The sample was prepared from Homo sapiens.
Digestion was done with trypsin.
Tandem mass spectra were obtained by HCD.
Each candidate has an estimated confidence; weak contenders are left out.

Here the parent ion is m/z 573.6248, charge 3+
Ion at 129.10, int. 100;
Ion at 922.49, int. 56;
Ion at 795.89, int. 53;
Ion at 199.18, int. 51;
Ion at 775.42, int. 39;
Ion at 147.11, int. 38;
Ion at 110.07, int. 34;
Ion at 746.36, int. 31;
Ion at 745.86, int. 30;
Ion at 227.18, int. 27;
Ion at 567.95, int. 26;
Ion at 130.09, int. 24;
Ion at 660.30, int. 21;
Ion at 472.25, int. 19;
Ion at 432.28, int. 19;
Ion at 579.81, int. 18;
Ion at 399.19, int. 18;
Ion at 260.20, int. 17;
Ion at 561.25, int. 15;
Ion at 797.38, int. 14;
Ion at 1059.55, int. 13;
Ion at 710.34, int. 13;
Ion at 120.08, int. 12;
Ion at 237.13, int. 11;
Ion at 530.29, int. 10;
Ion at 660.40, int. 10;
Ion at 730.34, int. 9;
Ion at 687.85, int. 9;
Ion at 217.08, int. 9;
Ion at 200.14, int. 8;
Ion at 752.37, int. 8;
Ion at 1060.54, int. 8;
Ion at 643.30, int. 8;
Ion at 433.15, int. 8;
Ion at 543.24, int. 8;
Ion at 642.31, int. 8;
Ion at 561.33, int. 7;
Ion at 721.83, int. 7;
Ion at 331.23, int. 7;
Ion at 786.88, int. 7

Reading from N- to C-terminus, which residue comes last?
Lysine (K).

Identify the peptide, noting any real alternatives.
KSESEVHFDVETAIK
Certainty: 0.99
Other candidates: none in contention

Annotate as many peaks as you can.
110.07,immonium H
120.08,immonium F
129.10,y1-18
130.09,y1-17
147.11,y1
217.08,int(SE)
237.13,int(VH)
260.20,y2
331.23,y3
399.19,b7^2+
432.28,y4
433.15,int(SESE)
530.29,y9^2+
543.24,b5-18
561.25,b5
561.33,y5
567.95,parent-17^3+
579.81,y10^2+
642.31,b6-18
643.30,b6-17
660.40,y6
687.85,y12^2+
721.83,b13-17^2+
730.34,b13^2+
752.37,y13^2+
775.42,y7
786.88,b14^2+
795.89,y14^2+
797.38,b7
922.49,y8
1059.55,y9

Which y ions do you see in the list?
y1, y2, y3, y4, y5, y6, y7, y8, y9, y10, y12, y13 and y14.